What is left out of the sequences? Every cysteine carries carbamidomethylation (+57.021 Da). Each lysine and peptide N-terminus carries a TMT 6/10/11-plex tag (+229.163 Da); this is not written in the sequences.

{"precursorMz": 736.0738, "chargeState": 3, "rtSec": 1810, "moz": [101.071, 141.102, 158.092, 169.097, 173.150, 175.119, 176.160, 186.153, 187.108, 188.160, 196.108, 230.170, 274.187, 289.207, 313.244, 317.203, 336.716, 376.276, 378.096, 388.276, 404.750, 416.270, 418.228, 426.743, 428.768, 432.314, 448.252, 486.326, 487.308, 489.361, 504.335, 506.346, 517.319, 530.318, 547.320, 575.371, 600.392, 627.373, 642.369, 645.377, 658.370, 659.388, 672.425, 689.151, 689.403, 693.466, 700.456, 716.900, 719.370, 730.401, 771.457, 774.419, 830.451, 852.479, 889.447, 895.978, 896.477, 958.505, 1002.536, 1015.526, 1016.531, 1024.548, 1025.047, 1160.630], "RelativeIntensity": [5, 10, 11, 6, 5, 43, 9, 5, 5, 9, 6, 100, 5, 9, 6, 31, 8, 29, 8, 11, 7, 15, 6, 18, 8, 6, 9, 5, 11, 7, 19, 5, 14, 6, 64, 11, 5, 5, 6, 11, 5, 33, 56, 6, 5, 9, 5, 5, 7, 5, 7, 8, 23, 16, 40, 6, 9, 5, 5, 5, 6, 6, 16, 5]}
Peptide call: SVTQEDIQKGDVSSVR
Posterior probability: 99%
Next best: nothing close
Mods: only the fixed ones
Chemical formula: C87[13C]8H162N24[15N]2O33
Precursor error: -0.5 ppm
Matched intensity: 59%
Ions assigned:
- y1, 175.119
- y2, 274.187
- y4, 448.252
- y5, 547.320
- y7, 719.370
- y10(2+), 659.388
- y11(2+), 716.900
- y14(2+), 895.978
- b1, 317.203
- b2, 416.270
- b3, 517.319
- b4, 645.377
- b5, 774.419
- b6, 889.447
- b7, 1002.536
- b11(2+), 830.451
- y1-NH3, 158.092
- b14-NH3(2+), 958.505
- a1, 289.207
- a2, 388.276
- prec-NH3(3+), 730.401
- int. VS-H2O, 169.097
- int. VS, 187.108
- int. QK, 486.326
- int. KGD, 530.318
- int. QKGD, 658.370
- immonium Q, 101.071
- intact tag, 230.170
- y14(2+) 13C, 896.477

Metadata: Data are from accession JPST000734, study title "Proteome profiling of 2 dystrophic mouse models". In terms of species, the sample is from Mus musculus. Experimental condition: strain: C57BL/6 background; material: tibialis anterior muscle; health: mixed: healthy and Duchenne muscular dystrophy models; time: 80 weeks of age; multiplexed genotypes: wild type, mdx, mdx52 (3 mice each); fraction: IEF fraction 48. Peptides were generated by digestion with trypsin. Acquisition details: instrument Q Exactive, fragmentation HCD.